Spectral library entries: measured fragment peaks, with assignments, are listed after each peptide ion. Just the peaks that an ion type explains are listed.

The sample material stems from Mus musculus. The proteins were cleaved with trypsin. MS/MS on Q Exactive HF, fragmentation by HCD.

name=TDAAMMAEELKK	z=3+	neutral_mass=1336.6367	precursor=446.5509
| ProductMz | RA | ion |
| ---: | ---: | ---: |
| 129.102 | 952 | y1-H2O |
| 130.086 | 185 | y1-NH3 |
| 143.081 | 183 | internal AA |
| 147.112 | 279 | y1 |
| 159.076 | 354 | internal DA-CO |
| 173.091 | 71 | internal AE-CO |
| 175.089 | 355 | internal AM-CO |
| 187.071 | 512 | internal DA |
| 189.086 | 604 | a2 |
| 199.070 | 88 | b2-H2O |
| 201.086 | 178 | internal AE |
| 203.084 | 211 | internal AM |
| 217.081 | 749 | b2 |
| 235.092 | 194 | internal MM-CO |
| 242.185 | 185 | internal LK |
| 257.196 | 74 | y2-H2O |
| 258.107 | 463 | internal DAA |
| 259.091 | 110 | internal EE |
| 263.086 | 91 | internal MM |
| 270.106 | 86 | b3-H2O |
| 274.120 | 163 | internal AAM |
| 275.206 | 360 | y2 |
| 288.117 | 355 | b3 |
| 330.128 | 279 | internal AEE |
| 332.126 | 67 | internal MAE |
| 334.124 | 72 | internal AMM |
| 341.144 | 101 | b4-H2O |
| 359.154 | 279 | b4 |
| 388.290 | 217 | y3 |
| 389.147 | 69 | internal DAAM |
| 424.728 | 112 | y7++ |
| 443.211 | 110 | internal AEEL |
| 461.168 | 136 | internal MAEE |
| 472.184 | 75 | b5-H2O |
| 490.194 | 104 | b5 |
| 490.248 | 132 | y8++ |
| 499.322 | 74 | y4-H2O |
| 517.332 | 234 | y4 |
| 525.767 | 71 | y9++ |
| 628.364 | 113 | y5-H2O |
| 646.375 | 351 | y5 |
| 717.411 | 999 | y6 |
| 848.451 | 892 | y7 |
| 979.491 | 340 | y8 |
| 1050.528 | 103 | y9 |
Certainty: 0.99